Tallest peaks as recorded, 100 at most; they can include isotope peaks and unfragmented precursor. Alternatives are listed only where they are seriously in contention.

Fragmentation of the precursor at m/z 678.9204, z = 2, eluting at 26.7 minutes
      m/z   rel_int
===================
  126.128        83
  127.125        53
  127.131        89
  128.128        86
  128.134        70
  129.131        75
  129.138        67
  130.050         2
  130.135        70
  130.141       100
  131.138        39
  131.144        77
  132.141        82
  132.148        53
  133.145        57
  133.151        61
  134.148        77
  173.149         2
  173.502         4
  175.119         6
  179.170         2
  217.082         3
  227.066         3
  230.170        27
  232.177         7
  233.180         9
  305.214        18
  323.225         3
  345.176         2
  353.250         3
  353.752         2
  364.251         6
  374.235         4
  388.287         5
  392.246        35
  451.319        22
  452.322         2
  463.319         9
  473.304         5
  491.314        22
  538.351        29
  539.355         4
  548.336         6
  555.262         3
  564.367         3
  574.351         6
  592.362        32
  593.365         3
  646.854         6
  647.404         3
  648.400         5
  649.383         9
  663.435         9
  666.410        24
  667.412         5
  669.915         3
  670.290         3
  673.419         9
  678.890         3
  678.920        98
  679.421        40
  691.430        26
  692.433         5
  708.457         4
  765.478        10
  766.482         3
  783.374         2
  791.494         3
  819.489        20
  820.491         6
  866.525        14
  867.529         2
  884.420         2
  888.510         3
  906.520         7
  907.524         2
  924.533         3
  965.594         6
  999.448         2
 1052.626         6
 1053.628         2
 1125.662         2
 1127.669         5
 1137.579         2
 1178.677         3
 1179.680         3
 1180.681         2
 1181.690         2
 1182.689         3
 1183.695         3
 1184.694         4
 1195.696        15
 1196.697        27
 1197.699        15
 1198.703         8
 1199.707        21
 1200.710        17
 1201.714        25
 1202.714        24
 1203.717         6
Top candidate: (tmtpro)-SVTVQSK(tmtpro) (prob. 99%)
Mods: a TMTpro tag on the N-terminus and a TMTpro tag on K7
Molecular formula: C47[13C]14H107N11[15N]4O18
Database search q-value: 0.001
From protein: Small ribosomal subunit protein uS9m (Mrps9, A6INQ7)
Residues: 241-247
Protein's organism: Rattus norvegicus
Stretches of unproven order: none
Matched peaks: 451.319 y1 +K(tmtpro), 538.351 y2 +S, 666.410 y3 +Q, 765.478 y4 +V, 866.525 y5 +T, 965.594 y6 +V, 392.246 b1 +(tmtpro)-S, 491.314 b2 +V, 592.362 b3 +T, 691.430 b4 +V, 819.489 b5 +Q, 906.520 b6 +S, 648.400 y3-H2O, 649.383 y3-NH3, 374.235 y4-H2O++, 473.304 b2-H2O, 574.351 b3-H2O, 673.419 b4-H2O, 888.510 b6-H2O, 364.251 a1, 463.319 a2, 564.367 a3, 663.435 a4, 791.494 a5, 669.915 p-H2O++, 678.920 p++, 305.214 cleaved tag, 126.128 reporter ion, 127.125 reporter ion, 127.131 reporter ion, 128.128 reporter ion, 128.134 reporter ion, 129.131 reporter ion, 129.138 reporter ion, 130.135 reporter ion, 130.141 reporter ion, 131.138 reporter ion, 131.144 reporter ion, 132.141 reporter ion, 132.148 reporter ion, 133.145 reporter ion, 133.151 reporter ion, 134.148 reporter ion, 452.322 y1 13C, 539.355 y2 13C, 593.365 b3 13C, 667.412 y3 13C, 679.421 p++ 13C, 692.433 b4 13C, 766.482 y4 13C, 820.491 b5 13C, 867.529 y5 13C, 907.524 b6 13C

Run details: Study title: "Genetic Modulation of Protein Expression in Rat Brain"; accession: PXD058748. Taxon: Rattus norvegicus. The protease used was trypsin. Mass spectrometer Orbitrap Fusion, fragmentation HCD.